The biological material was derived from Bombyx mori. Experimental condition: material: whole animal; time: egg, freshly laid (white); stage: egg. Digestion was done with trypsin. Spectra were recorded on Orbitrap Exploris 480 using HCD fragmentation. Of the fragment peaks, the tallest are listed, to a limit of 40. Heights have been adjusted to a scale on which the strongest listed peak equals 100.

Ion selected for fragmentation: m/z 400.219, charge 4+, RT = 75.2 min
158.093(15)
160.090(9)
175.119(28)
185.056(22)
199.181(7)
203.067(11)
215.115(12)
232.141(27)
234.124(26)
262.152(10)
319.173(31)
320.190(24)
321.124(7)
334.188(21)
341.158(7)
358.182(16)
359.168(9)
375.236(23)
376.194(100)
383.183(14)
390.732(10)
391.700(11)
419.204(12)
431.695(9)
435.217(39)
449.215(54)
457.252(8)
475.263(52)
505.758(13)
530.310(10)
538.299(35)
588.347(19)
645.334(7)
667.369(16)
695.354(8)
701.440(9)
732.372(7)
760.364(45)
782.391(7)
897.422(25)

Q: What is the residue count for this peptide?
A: It has 14 residues.

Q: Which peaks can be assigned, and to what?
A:
mz,ion
175.119,y(1)
232.141,y(2)
319.173,y(3)
160.090,y(3)^2
376.194,y(4)
475.263,y(5)
588.347,y(6)
760.364,b(6)
897.422,b(7)
449.215,b(7)^2
505.758,b(8)^2
158.093,y(1)-NH3
215.115,y(2)-NH3
358.182,y(4)-H2O
359.168,y(4)-NH3
457.252,y(5)-H2O
203.067,a(2)
732.372,a(6)
530.310,internal YRPL

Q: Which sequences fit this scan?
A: DDYRPLHLIVGSGR
Confidence: good, 90%